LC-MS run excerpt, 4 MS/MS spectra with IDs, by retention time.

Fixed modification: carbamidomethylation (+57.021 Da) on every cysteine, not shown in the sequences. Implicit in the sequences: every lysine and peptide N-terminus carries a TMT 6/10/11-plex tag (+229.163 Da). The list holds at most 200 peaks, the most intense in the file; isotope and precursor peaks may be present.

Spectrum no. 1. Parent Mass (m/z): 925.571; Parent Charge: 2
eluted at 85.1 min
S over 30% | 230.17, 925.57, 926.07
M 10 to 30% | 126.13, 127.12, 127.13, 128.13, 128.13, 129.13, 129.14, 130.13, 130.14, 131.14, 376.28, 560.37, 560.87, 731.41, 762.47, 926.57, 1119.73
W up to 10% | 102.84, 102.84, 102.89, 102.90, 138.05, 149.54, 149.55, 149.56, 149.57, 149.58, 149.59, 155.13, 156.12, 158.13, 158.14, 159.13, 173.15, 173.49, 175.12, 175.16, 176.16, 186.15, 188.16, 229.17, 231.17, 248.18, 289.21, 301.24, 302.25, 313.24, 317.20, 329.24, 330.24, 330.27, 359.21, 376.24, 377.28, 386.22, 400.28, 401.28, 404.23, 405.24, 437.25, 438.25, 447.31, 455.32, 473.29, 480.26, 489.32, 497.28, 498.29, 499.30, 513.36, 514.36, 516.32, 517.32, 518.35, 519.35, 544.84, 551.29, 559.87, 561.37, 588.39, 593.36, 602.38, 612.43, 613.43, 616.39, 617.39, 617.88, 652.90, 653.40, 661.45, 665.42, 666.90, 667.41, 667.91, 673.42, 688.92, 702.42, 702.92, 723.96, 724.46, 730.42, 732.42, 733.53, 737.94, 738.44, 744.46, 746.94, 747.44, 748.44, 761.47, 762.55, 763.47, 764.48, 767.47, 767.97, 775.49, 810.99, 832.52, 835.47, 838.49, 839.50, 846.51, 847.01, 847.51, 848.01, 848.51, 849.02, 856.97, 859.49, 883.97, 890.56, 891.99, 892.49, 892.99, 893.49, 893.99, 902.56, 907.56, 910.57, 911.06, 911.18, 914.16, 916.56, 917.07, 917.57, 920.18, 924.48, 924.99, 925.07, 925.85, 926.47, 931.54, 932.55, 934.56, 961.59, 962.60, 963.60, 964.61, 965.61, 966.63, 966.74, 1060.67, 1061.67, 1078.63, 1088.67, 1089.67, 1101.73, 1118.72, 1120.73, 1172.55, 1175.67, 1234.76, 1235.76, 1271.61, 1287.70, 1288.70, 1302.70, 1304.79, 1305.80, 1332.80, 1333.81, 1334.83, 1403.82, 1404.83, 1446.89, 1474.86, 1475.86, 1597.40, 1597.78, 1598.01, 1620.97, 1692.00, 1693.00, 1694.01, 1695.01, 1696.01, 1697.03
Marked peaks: y1 = 376.28, y2 = 447.31, y3 = 518.35, y4 = 665.42, y5 = 762.47, y6 = 1119.73, y6^2+ = 560.37, y7 = 1234.76, y7^2+ = 617.88, y9^2+ = 723.96, y10^2+ = 767.47, b1 = 317.20, b2 = 404.23, b3 = 517.32, b4 = 616.39, b5 = 731.41, b6 = 1088.67, b6^2+ = 544.84, b7^2+ = 593.36, b8 = 1332.80, b8^2+ = 666.90, b9 = 1403.82, b9^2+ = 702.42, b10 = 1474.86, b10^2+ = 737.94, b2-18 = 386.22, b3-18 = 499.30, a1 = 289.21, a2 = 376.24, a3 = 489.32, a4 = 588.39, a6 = 1060.67, a8 = 1304.79, precursor-18^2+ = 916.56, precursor^2+ = 925.57, KP internal = 455.32, DK internal = 473.29, KPF internal = 602.38, KPFA internal = 673.42, tag ion = 230.17, reporter ion = 126.13, reporter ion = 127.12, reporter ion = 127.13, reporter ion = 128.13, reporter ion = 128.13, reporter ion = 129.13, reporter ion = 129.14, reporter ion = 130.13, reporter ion = 130.14, reporter ion = 131.14, tag ion isotope = 231.17, y1 isotope = 377.28, b2 isotope = 405.24, y3 isotope = 519.35, y6^2+ isotope = 560.87, y6^2+ 2nd isotope = 561.37, b4 isotope = 617.39, b9^2+ isotope = 702.92, y9^2+ isotope = 724.46, b5 isotope = 732.42, b10^2+ isotope = 738.44, y5 isotope = 763.47, y5 2nd isotope = 764.48, y10^2+ isotope = 767.97, precursor-18^2+ isotope = 917.07, precursor-18^2+ 2nd isotope = 917.57, precursor^2+ isotope = 926.07, precursor^2+ 2nd isotope = 926.57, a6 isotope = 1061.67, b6 isotope = 1089.67, y6 isotope = 1120.73, y7 isotope = 1235.76, a8 isotope = 1305.80, b9 isotope = 1404.83, b10 isotope = 1475.86
Proposed sequence: SSLVDKPFAAK - very strong
Backbone bonds with an ion: 10 of 10; Measured neutral mass: 1849.127 Da; Order taken from the database: none
Probably mixed in: VALVYGQM(ox)NEPPGAR, 2+, precursor 923.99. Ions: y1 = 175.12, b2 = 400.28, y5 = 497.28, b3 = 513.36, b4 = 612.43, b5 = 775.49, b6 = 832.52

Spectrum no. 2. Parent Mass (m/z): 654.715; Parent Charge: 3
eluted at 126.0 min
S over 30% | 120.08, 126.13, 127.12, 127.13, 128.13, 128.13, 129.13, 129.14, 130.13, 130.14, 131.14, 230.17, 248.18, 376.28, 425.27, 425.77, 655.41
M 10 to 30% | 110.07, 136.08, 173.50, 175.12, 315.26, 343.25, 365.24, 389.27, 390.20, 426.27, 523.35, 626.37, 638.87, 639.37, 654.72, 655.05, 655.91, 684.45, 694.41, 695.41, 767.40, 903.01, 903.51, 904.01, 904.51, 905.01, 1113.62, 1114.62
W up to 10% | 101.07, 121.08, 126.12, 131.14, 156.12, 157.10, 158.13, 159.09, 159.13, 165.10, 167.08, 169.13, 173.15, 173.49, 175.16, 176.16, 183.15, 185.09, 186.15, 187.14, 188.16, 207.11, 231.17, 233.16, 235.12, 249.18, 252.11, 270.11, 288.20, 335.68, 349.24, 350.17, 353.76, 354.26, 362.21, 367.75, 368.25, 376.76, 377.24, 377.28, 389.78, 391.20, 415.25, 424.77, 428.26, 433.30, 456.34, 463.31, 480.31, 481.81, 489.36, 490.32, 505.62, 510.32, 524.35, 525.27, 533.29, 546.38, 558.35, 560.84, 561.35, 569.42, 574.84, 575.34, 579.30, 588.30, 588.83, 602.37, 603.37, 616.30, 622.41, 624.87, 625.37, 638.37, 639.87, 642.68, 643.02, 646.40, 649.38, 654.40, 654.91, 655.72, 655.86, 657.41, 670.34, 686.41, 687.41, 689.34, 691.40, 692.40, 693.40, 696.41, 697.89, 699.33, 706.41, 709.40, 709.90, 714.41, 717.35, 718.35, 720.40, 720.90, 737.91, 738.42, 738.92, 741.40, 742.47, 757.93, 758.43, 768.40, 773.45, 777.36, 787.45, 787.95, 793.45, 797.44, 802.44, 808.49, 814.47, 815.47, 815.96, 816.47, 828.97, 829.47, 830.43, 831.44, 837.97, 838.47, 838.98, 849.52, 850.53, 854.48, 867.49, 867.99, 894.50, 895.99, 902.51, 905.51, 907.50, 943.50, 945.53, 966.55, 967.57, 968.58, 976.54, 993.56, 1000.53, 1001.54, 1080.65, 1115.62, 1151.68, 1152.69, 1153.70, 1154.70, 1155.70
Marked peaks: y1 = 376.28, y2 = 523.35, y3 = 686.41, y4 = 814.47, y5 = 943.50, y6 = 1000.53, y7 = 1113.62, y9^2+ = 793.45, b1 = 377.24, b2^2+ = 367.75, b3 = 849.52, b3^2+ = 425.27, b4^2+ = 481.81, b5^2+ = 510.32, b6^2+ = 574.84, b7^2+ = 638.87, b8^2+ = 720.40, y4-17 = 797.44, a1 = 349.24, precursor^3+ = 654.72, immonium Q = 101.07, immonium F = 120.08, immonium Y = 136.08, tag ion = 230.17, reporter ion = 126.12, reporter ion = 126.13, reporter ion = 127.12, reporter ion = 127.13, reporter ion = 128.13, reporter ion = 128.13, reporter ion = 129.13, reporter ion = 129.14, reporter ion = 130.13, reporter ion = 130.14, reporter ion = 131.14, reporter ion = 131.14, immonium F isotope = 121.08, tag ion isotope = 231.17, b2^2+ isotope = 368.25, y1 isotope = 377.28, b3^2+ isotope = 425.77, b3^2+ 2nd isotope = 426.27, y2 isotope = 524.35, b6^2+ isotope = 575.34, b7^2+ isotope = 639.37, b7^2+ 2nd isotope = 639.87, precursor^3+ isotope = 655.05, y3 isotope = 687.41, b8^2+ isotope = 720.90, y4 isotope = 815.47, y4 2nd isotope = 816.47, b3 isotope = 850.53, y6 isotope = 1001.54, y7 isotope = 1114.62, y7 2nd isotope = 1115.62
Proposed sequence: FKDLGEQYFK - very strong
Backbone bonds with an ion: 9 of 9; Measured neutral mass: 1961.123 Da; Order taken from the database: none
Probably mixed in: ILLDYSK, 2+, precursor 655.41. Ions: b2 = 456.34, y2 = 463.31, b3 = 569.42, y3 = 626.37, b4 = 684.45, y4 = 741.40, y5 = 854.48, y6 = 967.57

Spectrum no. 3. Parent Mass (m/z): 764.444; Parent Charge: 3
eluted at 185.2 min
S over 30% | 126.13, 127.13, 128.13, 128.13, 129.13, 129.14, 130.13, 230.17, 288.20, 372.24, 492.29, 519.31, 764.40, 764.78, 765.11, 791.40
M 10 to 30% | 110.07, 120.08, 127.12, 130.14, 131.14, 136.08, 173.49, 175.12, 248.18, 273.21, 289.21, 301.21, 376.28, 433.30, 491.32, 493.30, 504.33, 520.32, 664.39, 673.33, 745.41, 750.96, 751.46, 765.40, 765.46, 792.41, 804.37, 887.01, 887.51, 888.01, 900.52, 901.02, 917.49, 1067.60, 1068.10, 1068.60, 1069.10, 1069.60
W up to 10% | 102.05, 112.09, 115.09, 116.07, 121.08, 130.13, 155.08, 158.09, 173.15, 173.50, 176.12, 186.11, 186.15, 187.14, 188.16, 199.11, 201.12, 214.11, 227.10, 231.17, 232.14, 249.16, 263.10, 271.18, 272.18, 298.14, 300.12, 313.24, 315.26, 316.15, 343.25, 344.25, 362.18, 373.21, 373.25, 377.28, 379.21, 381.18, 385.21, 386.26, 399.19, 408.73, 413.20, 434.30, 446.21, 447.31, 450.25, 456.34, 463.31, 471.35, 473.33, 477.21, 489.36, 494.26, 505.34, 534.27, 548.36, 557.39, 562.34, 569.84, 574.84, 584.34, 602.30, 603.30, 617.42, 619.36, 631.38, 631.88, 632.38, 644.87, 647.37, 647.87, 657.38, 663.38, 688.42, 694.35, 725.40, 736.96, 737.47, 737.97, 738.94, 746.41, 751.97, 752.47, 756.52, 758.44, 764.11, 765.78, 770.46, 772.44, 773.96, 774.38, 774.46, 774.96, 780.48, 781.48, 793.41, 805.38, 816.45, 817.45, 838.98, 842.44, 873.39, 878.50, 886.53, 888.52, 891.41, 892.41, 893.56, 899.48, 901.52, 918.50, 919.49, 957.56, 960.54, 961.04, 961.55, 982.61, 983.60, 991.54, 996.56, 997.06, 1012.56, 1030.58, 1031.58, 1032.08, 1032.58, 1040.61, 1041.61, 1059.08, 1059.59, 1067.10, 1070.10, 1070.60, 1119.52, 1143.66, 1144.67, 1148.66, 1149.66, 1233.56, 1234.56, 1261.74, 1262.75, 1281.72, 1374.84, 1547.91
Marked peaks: y1 = 175.12, y2 = 232.14, y3 = 379.21, y4 = 492.29, y6 = 694.35, y7 = 791.40, y8 = 1148.66, y8^2+ = 574.84, y9 = 1261.74, y9^2+ = 631.38, y10 = 1374.84, y12^2+ = 773.96, y14^2+ = 887.01, y15^2+ = 960.54, b1 = 301.21, b2 = 372.24, b3 = 519.31, b5 = 745.41, b6 = 816.45, b7 = 917.49, b8 = 1030.58, b9 = 1143.66, b10^2+ = 750.96, b13^2+ = 900.52, y1-17 = 158.09, y3-17 = 362.18, y7-17 = 774.38, b7-18 = 899.48, b8-18 = 1012.56, a1 = 273.21, a2 = 344.25, a3 = 491.32, precursor-18^3+ = 758.44, PE-28 internal = 199.11, PE internal = 227.10, PEA internal = 298.14, PSD internal = 300.12, SDI internal = 316.15, PEAT internal = 399.19, PSDI internal = 413.20, IK internal = 471.35, KPSD internal = 657.38, immonium E = 102.05, immonium R-17 = 112.09, immonium F = 120.08, tag ion = 230.17, reporter ion = 126.13, reporter ion = 127.12, reporter ion = 127.13, reporter ion = 128.13, reporter ion = 128.13, reporter ion = 129.13, reporter ion = 129.14, reporter ion = 130.13, reporter ion = 130.13, reporter ion = 130.14, reporter ion = 131.14, immonium F isotope = 121.08, y1 isotope = 176.12, tag ion isotope = 231.17, b2 isotope = 373.25, y4 isotope = 493.30, b3 isotope = 520.32, y9^2+ isotope = 631.88, y9^2+ 2nd isotope = 632.38, b5 isotope = 746.41, b10^2+ isotope = 751.46, b10^2+ 2nd isotope = 751.97, b10^2+ 3rd isotope = 752.47, y12^2+ isotope = 774.46, y12^2+ 2nd isotope = 774.96, y7 isotope = 792.41, y7 2nd isotope = 793.41, b6 isotope = 817.45, y14^2+ isotope = 887.51, y14^2+ 2nd isotope = 888.01, y14^2+ 3rd isotope = 888.52, b13^2+ isotope = 901.02, b13^2+ 2nd isotope = 901.52, b7 isotope = 918.50, b7 2nd isotope = 919.49, y15^2+ isotope = 961.04, y15^2+ 2nd isotope = 961.55, b8 isotope = 1031.58, b8 2nd isotope = 1032.58, b9 isotope = 1144.67, y8 isotope = 1149.66, y9 isotope = 1262.75
Proposed sequence: AAFPEATIIKPSDIFGR - very strong
Backbone bonds with an ion: 14 of 16; Measured neutral mass: 2290.310 Da; Order taken from the database: P4-E5, S12-D13

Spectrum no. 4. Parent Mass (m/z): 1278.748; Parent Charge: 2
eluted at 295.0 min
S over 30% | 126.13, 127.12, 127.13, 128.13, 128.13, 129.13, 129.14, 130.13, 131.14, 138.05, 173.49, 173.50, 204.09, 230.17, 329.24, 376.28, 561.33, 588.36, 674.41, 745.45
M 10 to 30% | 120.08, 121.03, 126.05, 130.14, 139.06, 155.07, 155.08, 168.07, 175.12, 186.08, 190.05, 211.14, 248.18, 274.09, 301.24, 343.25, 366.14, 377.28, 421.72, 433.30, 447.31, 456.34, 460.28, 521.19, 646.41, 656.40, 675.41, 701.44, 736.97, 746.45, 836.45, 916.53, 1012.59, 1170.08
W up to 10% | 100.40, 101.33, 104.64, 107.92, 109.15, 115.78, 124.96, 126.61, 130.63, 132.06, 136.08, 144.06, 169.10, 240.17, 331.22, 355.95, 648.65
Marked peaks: y1 = 376.28, y3 = 588.36, y4 = 701.44, y6 = 916.53, b1 = 329.24, b2 = 460.28, b3 = 561.33, b4 = 674.41, b5 = 745.45, b4-18 = 656.40, a1 = 301.24, a4 = 646.41, immonium F = 120.08, tag ion = 230.17, reporter ion = 126.13, reporter ion = 127.12, reporter ion = 127.13, reporter ion = 128.13, reporter ion = 128.13, reporter ion = 129.13, reporter ion = 129.14, reporter ion = 130.13, reporter ion = 130.14, reporter ion = 131.14, y1 isotope = 377.28, b4 isotope = 675.41, b5 isotope = 746.45
Proposed sequence: VMTIAPGLFGTPLLNTLPDK - very strong
Backbone bonds with an ion: 9 of 19; Measured neutral mass: 2555.481 Da; Order taken from the database: P6-L14, N15-T16, P18-D19

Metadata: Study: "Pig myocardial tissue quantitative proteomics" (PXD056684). The sample derives from Sus scrofa domesticus. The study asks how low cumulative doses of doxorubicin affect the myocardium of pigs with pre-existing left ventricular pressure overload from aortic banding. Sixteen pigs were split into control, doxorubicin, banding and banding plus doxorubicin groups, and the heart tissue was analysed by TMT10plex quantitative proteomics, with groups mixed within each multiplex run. Experimental condition: strain: Large White; material: myocardial tissue. The protease here was trypsin. How were the spectra acquired? On Orbitrap Fusion, using HCD.